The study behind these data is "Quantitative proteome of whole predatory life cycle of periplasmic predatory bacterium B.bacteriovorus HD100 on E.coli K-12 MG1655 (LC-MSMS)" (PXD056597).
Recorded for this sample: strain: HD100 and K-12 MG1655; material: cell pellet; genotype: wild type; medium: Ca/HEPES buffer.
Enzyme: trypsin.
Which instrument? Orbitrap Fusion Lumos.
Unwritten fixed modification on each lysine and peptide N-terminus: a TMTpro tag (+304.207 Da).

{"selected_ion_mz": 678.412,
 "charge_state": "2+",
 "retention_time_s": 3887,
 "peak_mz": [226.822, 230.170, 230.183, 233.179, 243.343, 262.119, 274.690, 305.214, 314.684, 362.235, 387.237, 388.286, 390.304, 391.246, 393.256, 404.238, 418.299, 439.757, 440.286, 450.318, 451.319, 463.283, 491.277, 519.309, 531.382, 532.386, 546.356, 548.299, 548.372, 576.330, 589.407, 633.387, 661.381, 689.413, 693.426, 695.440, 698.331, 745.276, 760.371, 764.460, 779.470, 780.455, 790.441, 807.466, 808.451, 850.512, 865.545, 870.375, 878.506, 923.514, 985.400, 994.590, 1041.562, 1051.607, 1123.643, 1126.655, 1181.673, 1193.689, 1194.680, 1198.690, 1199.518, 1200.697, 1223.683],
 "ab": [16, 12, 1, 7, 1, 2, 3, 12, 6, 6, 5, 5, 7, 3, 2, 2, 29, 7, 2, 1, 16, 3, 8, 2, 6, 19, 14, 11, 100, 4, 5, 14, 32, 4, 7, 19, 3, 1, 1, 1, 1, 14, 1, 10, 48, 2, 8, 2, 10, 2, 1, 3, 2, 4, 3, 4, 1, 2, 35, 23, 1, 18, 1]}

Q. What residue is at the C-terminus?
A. Lysine, written K.

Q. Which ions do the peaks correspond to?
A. 451.319 [y1 +K] | 548.372 [y2 +P] | 695.440 [y3 +F] | 865.545 [y5 +GL] | 994.590 [y6 +E] | 362.235 [b1 +G] | 491.277 [b2 +E] | 548.299 [b3 +G] | 661.381 [b4 +L] | 808.451 [b5 +F] | 790.441 [b5-H2O] | 463.283 [a2] | 633.387 [a4] | 780.455 [a5] | 305.214 [cleaved tag]

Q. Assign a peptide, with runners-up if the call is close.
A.
1) GEGLFPK [0.99]

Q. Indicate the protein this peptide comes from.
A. ABC-type transporter involved in lipoprotein release (lolE, Q6MIL7), residues 255 to 261.

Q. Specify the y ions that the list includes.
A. y1, y2, y3, y5 and y6.